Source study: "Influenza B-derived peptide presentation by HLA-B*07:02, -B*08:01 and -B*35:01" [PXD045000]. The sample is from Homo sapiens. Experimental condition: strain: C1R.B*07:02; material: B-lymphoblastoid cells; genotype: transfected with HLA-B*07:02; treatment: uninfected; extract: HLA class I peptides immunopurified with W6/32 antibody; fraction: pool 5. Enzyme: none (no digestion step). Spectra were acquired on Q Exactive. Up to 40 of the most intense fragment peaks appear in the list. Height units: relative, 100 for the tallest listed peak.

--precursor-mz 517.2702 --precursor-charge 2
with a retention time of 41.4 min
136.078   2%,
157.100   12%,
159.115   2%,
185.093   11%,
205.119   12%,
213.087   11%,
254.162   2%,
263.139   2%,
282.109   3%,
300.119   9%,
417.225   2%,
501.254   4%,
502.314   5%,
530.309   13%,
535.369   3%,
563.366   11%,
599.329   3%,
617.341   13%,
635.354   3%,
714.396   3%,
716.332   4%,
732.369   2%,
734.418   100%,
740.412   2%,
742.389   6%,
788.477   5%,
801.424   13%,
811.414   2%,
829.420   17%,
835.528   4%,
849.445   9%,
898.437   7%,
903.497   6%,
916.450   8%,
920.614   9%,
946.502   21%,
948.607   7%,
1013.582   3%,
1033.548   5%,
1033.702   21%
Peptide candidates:
1) SPDPRYLSV, 0.99
Mods: none | Precursor error: +1.8 ppm | Protein match: Death-inducer obliterator 1 (DIDO1, Q9BTC0) | Protein positions: 1019-1027 | Neutral mass: 1032.526 Da | Residues the ladder does not order: P4-Y6
Identified fragments:
immonium Y: 136.078
a2: 157.100
b2: 185.093
y2: 205.119
int. PD: 213.087
int. PR: 254.162
b3-H2O: 282.109
b3: 300.119
int. PRY: 417.225
int. PRYL: 530.309
int. PRYLS: 617.341
b6: 716.332
y6: 734.418
int. PDPRYL: 742.389
a7: 801.424
b7-H2O: 811.414
b7: 829.420
y7: 849.445
b8-H2O: 898.437
b8: 916.450
y8: 946.502